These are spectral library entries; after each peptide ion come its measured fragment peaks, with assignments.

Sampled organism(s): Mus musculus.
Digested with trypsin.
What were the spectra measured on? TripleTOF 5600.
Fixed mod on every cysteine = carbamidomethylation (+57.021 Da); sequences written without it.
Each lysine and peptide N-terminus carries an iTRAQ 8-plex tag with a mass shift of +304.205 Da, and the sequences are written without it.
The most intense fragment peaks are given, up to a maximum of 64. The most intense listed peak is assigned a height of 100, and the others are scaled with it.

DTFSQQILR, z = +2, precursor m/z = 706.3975
141.093	3	?
143.101	4	?
145.105	5	?
147.109	4	?
158.081	3	?
160.087	11	?
162.096	5	?
175.119	12	y1
201.182	11	?
203.181	4	?
205.191	2	?
219.192	6	?
288.197	2	y2
305.211	5	intact tag
352.205	3	?
369.221	4	?
388.244	3	?
420.236	13	b1
451.313	4	?
452.281	4	?
482.310	7	?
521.284	3	b2
564.404	3	?
620.395	4	?
620.892	22	?
668.355	4	b3
677.403	2	?
744.438	4	y6
856.462	2	?
883.448	4	b5
891.517	4	y7
929.391	4	?
936.582	6	?
948.527	3	?
978.528	3	?
992.551	18	y8
993.531	3	?
993.578	2	?
994.493	2	b6-NH3
1011.487	4	?
1011.510	3	b6
1089.532	5	?
1089.586	2	?
1106.459	3	?
1107.489	4	?
1107.550	12	b7-NH3
1107.581	33	?
1107.609	6	?
1124.583	3	b7
1189.589	2	?
1191.583	3	?
1193.558	3	?
1193.606	4	?
1249.655	3	?
1251.636	2	?
1263.677	3	?
1265.677	7	?
1267.677	7	?
1267.713	4	?
1269.707	6	?
1393.762	3	?
1409.706	2	?
1411.651	5	?
1411.776	100	precursor
Probability correct: 99%

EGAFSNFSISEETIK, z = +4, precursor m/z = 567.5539
110.072	29	?
136.077	20	?
139.083	12	?
141.092	13	?
143.104	16	?
145.104	25	?
147.109	15	?
149.119	9	?
153.108	11	?
155.080	10	?
158.088	10	?
159.105	9	?
160.089	26	?
161.112	9	?
162.094	28	?
163.106	13	?
165.111	11	?
166.100	9	?
175.117	18	?
189.086	9	?
195.092	10	?
201.182	42	?
203.183	26	?
205.190	14	?
213.089	14	?
215.120	10	?
217.084	11	?
219.186	34	?
221.193	9	?
223.202	12	?
225.101	9	?
226.111	9	?
255.085	14	?
259.089	12	?
305.212	17	intact tag
362.226	13	?
376.202	9	?
388.236	10	?
388.257	10	?
401.217	23	?
406.248	16	?
418.301	16	?
434.251	23	b1
435.243	9	?
445.215	18	?
451.312	100	y1
464.241	10	?
491.275	31	b2
530.311	11	?
558.297	17	?
559.296	21	?
562.306	34	b3
564.384	28	?
576.312	33	?
631.363	14	?
699.375	9	?
707.329	12	?
707.381	11	?
708.359	10	?
709.384	18	b4
778.383	13	?
796.410	10	b5
830.474	10	?
910.456	14	b6
Probability correct: 99%